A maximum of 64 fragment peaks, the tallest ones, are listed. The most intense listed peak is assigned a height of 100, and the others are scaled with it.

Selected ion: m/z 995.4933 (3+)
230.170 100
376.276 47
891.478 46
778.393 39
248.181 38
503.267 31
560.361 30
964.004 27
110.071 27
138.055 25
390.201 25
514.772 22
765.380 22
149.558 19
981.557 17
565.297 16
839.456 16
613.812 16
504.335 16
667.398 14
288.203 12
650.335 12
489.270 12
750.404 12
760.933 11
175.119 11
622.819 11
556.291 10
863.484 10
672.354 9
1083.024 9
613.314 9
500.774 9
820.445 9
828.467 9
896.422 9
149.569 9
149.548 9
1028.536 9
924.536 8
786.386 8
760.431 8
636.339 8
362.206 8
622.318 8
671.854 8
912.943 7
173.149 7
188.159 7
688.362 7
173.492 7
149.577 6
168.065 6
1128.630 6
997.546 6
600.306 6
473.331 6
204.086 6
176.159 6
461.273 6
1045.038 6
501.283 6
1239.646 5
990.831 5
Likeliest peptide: (tmt)-C(cam)VFEMPNENDK(tmt)LNDMEPSK(tmt)
Certainty: very strong
Modifications: a TMT 6/10/11-plex tag on the N-terminus, carbamidomethylation on C1, a TMT 6/10/11-plex tag on K11 and a TMT 6/10/11-plex tag on K19
Chemical formula: C119[13C]12H209N28[15N]3O41S3
Theoretical neutral mass: 2983.4698 Da
Error: -3.9 ppm
Share of listed intensity explained: 32%
Bonds covered: 9 of 18
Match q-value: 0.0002
Observed mass: 2983.458 Da
Residues the ladder does not order: P6-D10, K11-D14, M15-E16, P17-S18
Assignments: 230.170 (cleaved tag), 362.206 (a1), 376.276 (y1), 390.201 (b1), 461.273 (a2), 489.270 (b2), 560.361 (y3), 636.339 (b3), 760.431 (y9(2+)), 760.933 (y9(2+) M+1), 765.380 (b4), 820.445 (y5), 896.422 (b5), 1045.038 (y14(2+)), 1083.024 (b14(2+))

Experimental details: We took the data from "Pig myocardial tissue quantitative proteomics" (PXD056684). Material from Sus scrofa domesticus was analysed. The peptides result from digestion with trypsin. MS2 spectra: HCD, acquired on Orbitrap Fusion.